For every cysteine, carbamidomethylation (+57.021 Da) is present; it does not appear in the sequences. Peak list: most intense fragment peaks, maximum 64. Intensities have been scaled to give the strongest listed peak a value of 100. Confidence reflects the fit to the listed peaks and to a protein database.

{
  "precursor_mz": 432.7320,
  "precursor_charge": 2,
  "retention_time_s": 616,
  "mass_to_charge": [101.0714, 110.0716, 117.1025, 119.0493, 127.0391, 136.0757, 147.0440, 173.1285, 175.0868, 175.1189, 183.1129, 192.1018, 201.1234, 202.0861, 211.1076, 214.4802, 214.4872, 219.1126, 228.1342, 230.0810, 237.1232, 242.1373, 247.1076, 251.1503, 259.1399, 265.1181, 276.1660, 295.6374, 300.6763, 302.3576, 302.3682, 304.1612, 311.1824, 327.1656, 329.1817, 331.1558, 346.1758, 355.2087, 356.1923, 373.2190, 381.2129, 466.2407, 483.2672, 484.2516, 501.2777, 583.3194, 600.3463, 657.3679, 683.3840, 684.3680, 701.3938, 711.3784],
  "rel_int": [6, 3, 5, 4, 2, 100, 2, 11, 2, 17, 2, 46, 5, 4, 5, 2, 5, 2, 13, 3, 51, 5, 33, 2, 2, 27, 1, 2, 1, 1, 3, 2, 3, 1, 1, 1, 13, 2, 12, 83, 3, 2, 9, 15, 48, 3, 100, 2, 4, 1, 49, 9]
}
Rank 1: YTVQPTR
Reliability: confident, 99%
PTMs: none | Elemental formula: C38H61N11O12 | Monoisotopic mass: 863.4501 Da | Precursor error: -0.8 ppm | Backbone bonds with an ion: 6 of 6
Ions assigned: {"y_5": 600.3463, "imm(Y)": 136.0757, "y_3": 373.2190, "a_2": 237.1232, "y_6": 701.3938, "y_4": 501.2777, "b_2-H2O": 247.1076, "b_2": 265.1181, "y_1": 175.1189, "y_4-NH3": 484.2516, "b_3-H2O": 346.1758, "internal VQ": 228.1342, "y_3-NH3": 356.1923, "internal TV-CO": 173.1285, "y_4-H2O": 483.2672, "imm(Q)": 101.0714, "y_4-H2O^2+": 242.1373, "internal TV": 201.1234, "y_6-H2O": 683.3840, "y_5-NH3": 583.3194, "y_2-NH3": 259.1399, "internal TV-H2O": 183.1129, "y_3-H2O": 355.2087, "y_6-NH3": 684.3680, "y_2": 276.1660, "internal TVQ": 329.1817, "y_5^2+": 300.6763, "internal QPT": 327.1656}

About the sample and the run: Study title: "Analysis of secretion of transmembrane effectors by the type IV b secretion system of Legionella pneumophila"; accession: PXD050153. The origin of the sample is Legionella pneumophila. The proteins underwent trypsin digestion. Which instrument and fragmentation? Q Exactive and HCD.